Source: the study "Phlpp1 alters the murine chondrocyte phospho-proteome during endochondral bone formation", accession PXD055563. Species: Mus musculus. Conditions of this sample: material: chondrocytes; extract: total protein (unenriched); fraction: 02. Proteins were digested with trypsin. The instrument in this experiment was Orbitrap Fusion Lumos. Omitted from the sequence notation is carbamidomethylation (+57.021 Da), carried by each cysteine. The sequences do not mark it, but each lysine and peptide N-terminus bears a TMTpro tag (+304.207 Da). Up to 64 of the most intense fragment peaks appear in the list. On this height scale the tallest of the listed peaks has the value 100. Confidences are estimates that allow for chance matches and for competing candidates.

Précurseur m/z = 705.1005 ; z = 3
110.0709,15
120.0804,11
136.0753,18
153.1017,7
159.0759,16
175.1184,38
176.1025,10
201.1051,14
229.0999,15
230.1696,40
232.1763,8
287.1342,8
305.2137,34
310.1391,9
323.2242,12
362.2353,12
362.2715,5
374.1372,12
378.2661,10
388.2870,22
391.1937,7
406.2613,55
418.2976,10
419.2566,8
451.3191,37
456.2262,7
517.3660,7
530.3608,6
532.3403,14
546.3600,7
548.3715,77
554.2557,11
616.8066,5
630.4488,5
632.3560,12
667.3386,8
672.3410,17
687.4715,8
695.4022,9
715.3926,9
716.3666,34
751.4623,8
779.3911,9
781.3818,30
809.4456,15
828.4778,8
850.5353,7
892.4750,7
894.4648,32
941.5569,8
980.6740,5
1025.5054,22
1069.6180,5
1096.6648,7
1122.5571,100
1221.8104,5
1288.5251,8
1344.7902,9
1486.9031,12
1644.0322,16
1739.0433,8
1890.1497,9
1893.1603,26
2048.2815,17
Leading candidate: TPEM(ox)IIQKPK
Confidence: 99%
Share of listed intensity explained: 31% | Protein: AHNAK nucleoprotein (Ahnak, E9Q616) | Position in protein: 496-505 | Precursor neutral mass: 2112.280 Da | Order taken from the database: P2-E3, I6-Q7
Labelled peaks: 451.3191 y1 +K, 548.3715 y2 +P, 980.6740 y3 +K, 1221.8104 y5 +IQ, 406.2613 b1 +T, 632.3560 b3 +PE, 779.3911 b4 +M(ox), 892.4750 b5 +I, 530.3608 y2-H2O, 546.3600 y4-NH3 2+, 1644.0322 y9-CH4SO, 715.3926 b4-CH4SO, 828.4778 b5-CH4SO, 941.5569 b6-CH4SO, 1069.6180 b7-CH4SO, 378.2661 a1, 374.1372 int PEM(ox), 305.2137 tag ion